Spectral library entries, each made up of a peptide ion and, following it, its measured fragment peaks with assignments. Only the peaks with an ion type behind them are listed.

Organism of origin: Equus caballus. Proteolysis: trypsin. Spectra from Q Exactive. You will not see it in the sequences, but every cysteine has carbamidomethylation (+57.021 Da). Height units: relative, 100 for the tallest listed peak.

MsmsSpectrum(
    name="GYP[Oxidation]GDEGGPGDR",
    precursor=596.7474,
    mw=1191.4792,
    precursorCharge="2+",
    msms=[(136.076, 61.3, "imm Y"), (143.082, 35.1, "int. P[Oxidation]G-CO"), (158.092, 6.0, "y1-NH3"), (159.077, 10.0, "int. EG-CO"), (171.076, 42.2, "int. P[Oxidation]G"), (175.119, 40.5, "y1"), (187.071, 13.5, "int. EG"), (193.097, 75.2, "a2"), (221.092, 6.2, "b2"), (245.076, 5.2, "int. DE"), (270.108, 5.3, "int. PGD"), (286.103, 54.5, "int. P[Oxidation]GD"), (415.146, 14.5, "int. P[Oxidation]GDE"), (427.192, 7.9, "y4-NH3"), (444.220, 15.4, "y4"), (501.242, 15.9, "y5"), (558.263, 59.8, "y6"), (669.295, 8.9, "y7-H2O"), (687.305, 36.7, "y7"), (802.332, 22.9, "y8"), (859.353, 41.4, "y9"), (954.391, 7.4, "y10-H2O"), (972.402, 100.0, "y10")]
)
Confidence in the match: fairly high, 90%

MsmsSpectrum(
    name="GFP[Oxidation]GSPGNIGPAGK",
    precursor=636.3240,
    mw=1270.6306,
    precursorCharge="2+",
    msms=[(120.081, 65.7, "imm F"), (127.087, 17.5, "int. PG-CO"), (129.102, 22.5, "y1-H2O"), (130.087, 6.3, "y1-NH3"), (143.082, 30.6, "int. P[Oxidation]G-CO"), (145.061, 5.8, "int. GS"), (147.113, 11.3, "y1"), (155.082, 26.5, "int. PG"), (171.077, 100.0, "int. P[Oxidation]G"), (177.102, 74.4, "a2"), (186.124, 10.0, "y2-H2O"), (204.134, 32.5, "y2"), (205.097, 9.1, "b2"), (226.119, 11.0, "int. GPA"), (240.098, 9.2, "int. P[Oxidation]GS-H2O"), (258.109, 69.5, "int. P[Oxidation]GS"), (269.125, 16.3, "int. PGN"), (275.172, 6.8, "y3"), (354.214, 8.8, "y4-H2O"), (372.225, 31.1, "y4"), (382.209, 6.4, "int. PGNI"), (429.246, 66.0, "y5"), (542.330, 17.7, "y6"), (656.373, 14.1, "y7"), (713.395, 21.0, "y8"), (810.447, 93.2, "y9"), (879.467, 9.6, "y10-H2O"), (897.478, 18.6, "y10"), (954.499, 14.9, "y11"), (1067.548, 26.0, "y12")]
)
Confidence in the match: fairly high, 90%